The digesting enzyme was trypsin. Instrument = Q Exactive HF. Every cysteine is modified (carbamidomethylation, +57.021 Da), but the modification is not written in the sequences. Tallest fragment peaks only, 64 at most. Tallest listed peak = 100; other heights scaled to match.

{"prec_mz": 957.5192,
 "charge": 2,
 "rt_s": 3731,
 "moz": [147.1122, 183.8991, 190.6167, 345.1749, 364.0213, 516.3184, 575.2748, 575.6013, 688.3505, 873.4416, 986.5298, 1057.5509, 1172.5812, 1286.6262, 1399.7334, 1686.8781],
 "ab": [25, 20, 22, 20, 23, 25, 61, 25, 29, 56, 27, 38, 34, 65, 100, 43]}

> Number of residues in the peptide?
It contains 18 residues.

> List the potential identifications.
VKTSVLNDALNAINNAEK
Certainty: 0.99
Other candidates: n/a

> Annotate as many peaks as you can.
147.1122 y1 +K | 575.2748 y5 | 688.3505 y6 +I | 873.4416 y8 +NA | 986.5298 y9 +L | 1057.5509 y10 +A | 1172.5812 y11 +D | 1286.6262 y12 +N | 1399.7334 y13 +L | 1686.8781 y16 +TSV

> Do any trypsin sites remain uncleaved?
Count: 1. Location: after K2.

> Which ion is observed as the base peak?
The m/z 1399.7334 peak is y13, meaning the last 13 residues (LNDALNAINNAEK), charge 1+.